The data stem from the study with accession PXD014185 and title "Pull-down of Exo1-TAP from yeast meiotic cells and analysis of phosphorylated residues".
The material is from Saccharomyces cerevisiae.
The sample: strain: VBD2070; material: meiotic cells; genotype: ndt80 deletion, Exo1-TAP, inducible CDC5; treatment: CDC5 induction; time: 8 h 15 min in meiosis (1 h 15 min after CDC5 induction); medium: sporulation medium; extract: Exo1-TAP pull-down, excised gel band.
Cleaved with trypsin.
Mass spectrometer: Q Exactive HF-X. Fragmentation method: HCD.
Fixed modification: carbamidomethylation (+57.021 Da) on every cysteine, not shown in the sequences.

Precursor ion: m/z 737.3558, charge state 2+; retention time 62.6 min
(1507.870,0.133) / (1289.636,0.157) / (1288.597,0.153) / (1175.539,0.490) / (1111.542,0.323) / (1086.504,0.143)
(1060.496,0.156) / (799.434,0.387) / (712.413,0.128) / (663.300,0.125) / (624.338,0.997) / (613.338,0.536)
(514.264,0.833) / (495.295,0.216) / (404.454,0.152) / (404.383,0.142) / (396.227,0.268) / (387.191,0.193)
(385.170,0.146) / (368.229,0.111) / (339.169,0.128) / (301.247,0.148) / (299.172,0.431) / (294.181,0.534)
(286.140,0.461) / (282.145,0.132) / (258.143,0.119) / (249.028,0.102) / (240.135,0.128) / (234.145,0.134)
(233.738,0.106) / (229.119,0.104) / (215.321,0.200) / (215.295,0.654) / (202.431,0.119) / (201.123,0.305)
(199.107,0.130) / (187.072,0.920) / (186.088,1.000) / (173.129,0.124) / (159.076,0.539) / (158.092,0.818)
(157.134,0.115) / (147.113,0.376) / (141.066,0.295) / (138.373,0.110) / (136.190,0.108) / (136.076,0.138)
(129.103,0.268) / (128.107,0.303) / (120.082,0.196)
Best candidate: NALDNM[+15.9949]SVVGYFK
Match confidence: 99%
Other possibilities: nothing close
Molecular formula: C65H100N16O21S | Calculated mass: 1472.6970 Da | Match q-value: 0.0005 | Organism: Saccharomyces cerevisiae | Measured neutral mass: 1472.697 Da | Order taken from the database: N1-A2, D4-M6, S7-V8, G10-Y11
Assigned peaks: 147.11 = y1; 294.18 = y2; 514.26 = y4; 613.34 = y5; 799.43 = y7; 1175.54 = y10; 186.09 = b2; 299.17 = b3; 129.10 = y1-H2O; 1111.54 = y10-CH4SO; 282.15 = b3-NH3; 158.09 = a2; 201.12 = internal-LD-CO; 229.12 = internal-LD; 120.08 = imm F; 136.08 = imm Y